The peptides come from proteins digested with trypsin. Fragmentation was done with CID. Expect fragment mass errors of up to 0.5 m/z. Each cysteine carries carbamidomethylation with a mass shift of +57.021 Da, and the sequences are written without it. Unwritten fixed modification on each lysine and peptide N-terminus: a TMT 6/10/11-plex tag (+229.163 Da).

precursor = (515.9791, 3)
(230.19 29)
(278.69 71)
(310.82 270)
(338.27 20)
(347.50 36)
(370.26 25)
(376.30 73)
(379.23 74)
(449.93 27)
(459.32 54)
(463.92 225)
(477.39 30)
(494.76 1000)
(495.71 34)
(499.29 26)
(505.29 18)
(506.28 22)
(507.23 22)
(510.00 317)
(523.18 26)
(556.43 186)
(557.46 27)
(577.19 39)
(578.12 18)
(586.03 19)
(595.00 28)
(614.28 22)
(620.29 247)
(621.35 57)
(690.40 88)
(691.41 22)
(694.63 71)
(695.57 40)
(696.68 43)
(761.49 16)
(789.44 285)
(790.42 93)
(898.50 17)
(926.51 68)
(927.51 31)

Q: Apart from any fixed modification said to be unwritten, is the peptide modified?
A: Yes, namely oxidation on M8.

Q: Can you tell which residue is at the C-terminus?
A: K = lysine.

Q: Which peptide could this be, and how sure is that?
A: YLAIVHPM[Oxidation]K (very high)

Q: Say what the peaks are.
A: y1 376.30 | y2 523.18 | y3 620.29 | y3²⁺ 310.82 | y4²⁺ 379.23 | b2 506.28 | b4 690.40 | b5 789.44 | b6 926.51 | b6²⁺ 463.92 | y2-H2O 505.29 | precursor-H2O³⁺ 510.00 | y3 isotope 621.35 | b4 isotope 691.41 | b5 isotope 790.42 | b6 isotope 927.51